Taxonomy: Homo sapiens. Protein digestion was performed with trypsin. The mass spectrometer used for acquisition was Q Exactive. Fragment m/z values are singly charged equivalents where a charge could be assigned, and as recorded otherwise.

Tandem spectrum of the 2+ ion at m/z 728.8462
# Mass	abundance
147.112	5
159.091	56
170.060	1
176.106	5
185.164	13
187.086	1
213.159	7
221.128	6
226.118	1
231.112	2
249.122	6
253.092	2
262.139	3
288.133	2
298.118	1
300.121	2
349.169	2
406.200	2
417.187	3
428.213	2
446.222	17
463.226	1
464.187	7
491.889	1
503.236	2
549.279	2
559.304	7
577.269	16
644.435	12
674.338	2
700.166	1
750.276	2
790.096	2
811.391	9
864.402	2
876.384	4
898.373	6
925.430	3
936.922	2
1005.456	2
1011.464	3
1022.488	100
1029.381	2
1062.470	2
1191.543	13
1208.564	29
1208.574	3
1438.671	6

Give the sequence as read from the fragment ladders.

Converting the precursor at m/z 728.8462 (2+) to neutral mass gives 1455.678 Da.

y series, C-terminal end first, starting from the mass of water plus a proton (19.018):
y1 147.112: +128.094 = K
y2 262.139: +115.027 = D
y3 349.169: +87.030 = S
y4 446.222: +97.053 = P
y5 559.304: +113.082 = L/I
y6 674.338: +115.034 = D
y7 811.391: +137.053 = H
y8 925.430: +114.039 = N
y9 1022.488: +97.058 = P
y10 1208.574: +186.086 = W
Gap from the last y ion to MH+: 248.11 = a gap that fits F + T (order open)

Take a proton (1.007) as the start and read the b series from the N-terminus:
b2 249.122: +248.115 = a gap that fits F + T (order open)
b? 898.373: +649.251 = a stretch that the mass alone does not identify
b? 1011.464: +113.091 = L/I

What the steps support is [248.115 Da]WPNHDLPSDK; they leave the rest open. Leu and Ile weigh the same, so both are written L.

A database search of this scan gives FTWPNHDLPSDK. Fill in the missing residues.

Gap 248.115 -> FT (248.116)
The whole peptide comes to 1455.678 Da, against 1455.678 measured.

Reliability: 99%
Peaks accounted for:
y9	1022.488
immonium W	159.091
y4	446.222
int PNHDL	577.269
y10-NH3	1191.543
y7	811.391
int PNHD	464.187
y5	559.304
b2	249.122
a2	221.128
b7	898.373
y1	147.112
b8	1011.464
b3-H2O	417.187
y2	262.139
y10	1208.574
y8	925.430
y6	674.338
y9-NH3	1005.456
y3	349.169
b2-H2O	231.112
int TW	288.133
y9-NH3²⁺	503.236
y4-H2O	428.213
y7²⁺	406.200
int HD	253.092
y8²⁺	463.226